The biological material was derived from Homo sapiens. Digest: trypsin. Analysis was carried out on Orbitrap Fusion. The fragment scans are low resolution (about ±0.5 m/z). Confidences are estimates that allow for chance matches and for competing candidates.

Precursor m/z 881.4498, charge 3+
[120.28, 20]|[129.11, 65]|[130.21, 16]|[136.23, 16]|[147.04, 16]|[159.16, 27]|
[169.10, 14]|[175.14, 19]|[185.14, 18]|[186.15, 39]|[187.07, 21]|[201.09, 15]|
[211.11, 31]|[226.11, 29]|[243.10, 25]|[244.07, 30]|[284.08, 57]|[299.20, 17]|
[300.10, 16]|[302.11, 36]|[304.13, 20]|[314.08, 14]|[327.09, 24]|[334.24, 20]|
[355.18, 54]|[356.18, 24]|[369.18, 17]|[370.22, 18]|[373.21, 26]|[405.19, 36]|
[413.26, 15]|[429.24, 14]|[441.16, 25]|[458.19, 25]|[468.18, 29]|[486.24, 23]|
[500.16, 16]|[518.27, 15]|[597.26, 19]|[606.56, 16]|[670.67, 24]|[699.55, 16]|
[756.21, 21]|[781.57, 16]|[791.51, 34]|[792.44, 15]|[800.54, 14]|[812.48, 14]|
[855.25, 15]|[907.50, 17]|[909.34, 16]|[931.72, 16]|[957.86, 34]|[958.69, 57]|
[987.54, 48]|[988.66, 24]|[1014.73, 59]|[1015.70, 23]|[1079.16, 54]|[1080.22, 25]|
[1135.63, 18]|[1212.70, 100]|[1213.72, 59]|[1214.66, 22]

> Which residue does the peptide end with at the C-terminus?
Arginine, symbol R.

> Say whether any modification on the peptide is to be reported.
No, there is none to report.

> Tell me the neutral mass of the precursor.
Applying (m/z − 1.00728) × 3 yields 2641.328 Da.

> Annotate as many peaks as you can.
ion	m/z
Imm-W	159.16
b2-H2O	169.10
y1	175.14
b3-H2O	284.08
b3	302.11
b4-H2O	355.18
b4	373.21
b5-H2O	468.18
b5	486.24
b6-H2O	597.26
y12++	699.55
y13++	756.21
y6 or y14++	791.51
y16++	907.50
y17++	957.86
y8	987.54
y8 isotope	988.66
y18++	1014.73
y19++	1079.16
y20++	1135.63
y10	1212.70
y10 isotope	1213.72

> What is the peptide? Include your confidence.
1) EGDALELTCEAIGKPQPVMVTWVR - very strong, 99%

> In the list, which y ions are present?
y1, y8, y10, y12, y13, y16, y17, y18, y19 and y20.